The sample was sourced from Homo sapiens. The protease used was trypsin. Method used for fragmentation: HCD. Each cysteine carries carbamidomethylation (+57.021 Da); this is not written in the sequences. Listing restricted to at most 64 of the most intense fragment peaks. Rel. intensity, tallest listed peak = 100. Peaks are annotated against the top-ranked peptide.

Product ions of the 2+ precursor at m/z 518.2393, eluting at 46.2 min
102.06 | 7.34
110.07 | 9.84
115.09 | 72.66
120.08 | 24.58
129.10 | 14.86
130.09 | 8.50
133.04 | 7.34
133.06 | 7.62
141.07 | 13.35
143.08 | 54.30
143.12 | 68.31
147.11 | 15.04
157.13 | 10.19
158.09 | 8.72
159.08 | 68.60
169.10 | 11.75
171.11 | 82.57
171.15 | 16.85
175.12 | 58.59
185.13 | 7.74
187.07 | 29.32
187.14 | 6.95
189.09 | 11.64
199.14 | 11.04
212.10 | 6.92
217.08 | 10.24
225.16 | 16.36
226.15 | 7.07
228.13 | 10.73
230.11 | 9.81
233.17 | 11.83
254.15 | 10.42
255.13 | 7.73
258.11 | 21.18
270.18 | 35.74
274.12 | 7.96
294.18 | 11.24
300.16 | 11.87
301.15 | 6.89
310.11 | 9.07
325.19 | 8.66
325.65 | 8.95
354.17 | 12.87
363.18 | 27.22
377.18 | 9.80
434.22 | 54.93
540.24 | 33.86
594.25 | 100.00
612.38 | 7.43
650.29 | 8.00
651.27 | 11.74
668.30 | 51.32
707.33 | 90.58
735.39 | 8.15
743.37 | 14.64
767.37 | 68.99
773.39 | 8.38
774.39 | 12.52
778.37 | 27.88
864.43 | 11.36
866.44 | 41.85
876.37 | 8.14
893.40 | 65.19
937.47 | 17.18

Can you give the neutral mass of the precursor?
That works out to 1034.464 Da: (m/z − 1.00728) × 2.

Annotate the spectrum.
115.09 [a2], 133.04 [imm(C(cam))], 143.08 [b2], 158.09 [y1-NH3], 175.12 [y1], 230.11 [a3], 258.11 [b3], 300.16 [int(N(deam)AL)], 354.17 [y6 2+], 363.18 [y3], 434.22 [y4], 594.25 [y5], 707.33 [y6], 778.37 [y7], 876.37 [y8-NH3], 893.40 [y8]

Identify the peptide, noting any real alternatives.
AAN(deam)ALCAGMR [near certain, 99%]
Probably co-isolated: VAVVQYSDR/2 at m/z 518.78, with 171.11 [b2], 270.18 [b3], 377.18 [y3], 540.24 [y4], 668.30 [y5], 767.37 [y6], 866.44 [y7], 937.47 [y8]